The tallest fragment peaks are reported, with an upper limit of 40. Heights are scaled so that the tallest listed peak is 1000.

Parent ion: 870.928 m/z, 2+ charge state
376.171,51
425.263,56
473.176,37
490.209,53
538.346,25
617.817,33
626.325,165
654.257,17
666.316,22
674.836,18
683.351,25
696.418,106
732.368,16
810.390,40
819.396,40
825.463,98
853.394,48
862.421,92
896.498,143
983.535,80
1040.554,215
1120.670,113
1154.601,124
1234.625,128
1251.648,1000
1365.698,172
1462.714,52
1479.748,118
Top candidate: NFNNPNGSAEASLHIR
Conf.: 0.99
Elemental formula: C73H113N25O25 | Theoretical neutral mass: 1739.8339 Da | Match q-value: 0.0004 | Order not fixed by the main ion series: N1-F2, A11-S12, H14-R16
What each peak is: 425.263 = y3, 538.346 = y4, 696.418 = y6, 825.463 = y7, 896.498 = y8, 983.535 = y9, 1040.554 = y10, 1154.601 = y11, 1251.648 = y12, 626.325 = y12^2, 1365.698 = y13, 683.351 = y13^2, 1479.748 = y14, 490.209 = b4, 1234.625 = y12-17, 617.817 = y12-17^2, 674.836 = y13-17^2, 1462.714 = y14-17, 473.176 = b4-17, 862.421 = parent-17^2

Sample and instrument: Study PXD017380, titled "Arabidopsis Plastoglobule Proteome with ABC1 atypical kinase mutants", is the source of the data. The sample was obtained from Arabidopsis thaliana. The sample was digested using trypsin. Mass spectrometer: Q Exactive.